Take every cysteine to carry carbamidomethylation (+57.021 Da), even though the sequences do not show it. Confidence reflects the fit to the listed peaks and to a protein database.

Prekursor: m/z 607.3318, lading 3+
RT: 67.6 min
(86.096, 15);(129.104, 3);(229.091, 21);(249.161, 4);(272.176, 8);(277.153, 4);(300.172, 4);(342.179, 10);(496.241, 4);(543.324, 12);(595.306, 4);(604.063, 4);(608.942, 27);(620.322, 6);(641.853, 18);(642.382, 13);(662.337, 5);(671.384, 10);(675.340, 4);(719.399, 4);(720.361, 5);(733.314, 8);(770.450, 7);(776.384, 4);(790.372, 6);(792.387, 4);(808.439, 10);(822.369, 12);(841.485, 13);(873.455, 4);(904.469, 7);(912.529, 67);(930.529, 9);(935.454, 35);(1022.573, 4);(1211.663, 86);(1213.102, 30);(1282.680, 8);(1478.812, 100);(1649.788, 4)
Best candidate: NNIPVPYTIHPGQTIR - high
Mods: none
Chemical formula: C82H130N24O23
Share of listed intensity explained: 33%
Bonds covered: 6 of 15
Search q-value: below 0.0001
Neutral mass: 1818.974 Da
Order not shown by the fragments: P4-V5, P6-Y7, T8-I9, P11-R16
Matched peaks: {"86.096": "L/I immonium", "229.091": "b2", "342.179": "b3", "641.853": "y11^2", "671.384": "y6", "808.439": "y7", "1022.573": "y9", "1282.680": "y11", "1478.812": "y13"}
Likely also present: WIAAQVGPTLR/2 at m/z 606.35, with b2 300.172, y5 543.324, y7 770.450, y8 841.485, y9 912.529

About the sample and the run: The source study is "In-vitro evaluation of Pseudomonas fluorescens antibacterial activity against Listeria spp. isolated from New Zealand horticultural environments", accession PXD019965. This sample is of Pseudomonas fluorescens origin. Pseudomonas fluorescens isolates from an apple packhouse that inhibit Listeria on solid media were profiled by whole-cell lysate proteomics to compare secretion system proteins, especially the type VI secretion system, among strains. Four strains were analysed. Experimental condition: material: cells; medium: BHI broth; time: 24 h growth; extract: whole-cell lysate, tryptic digest. The proteins had been digested by trypsin. Measurements were performed with TripleTOF 6600 as the instrument.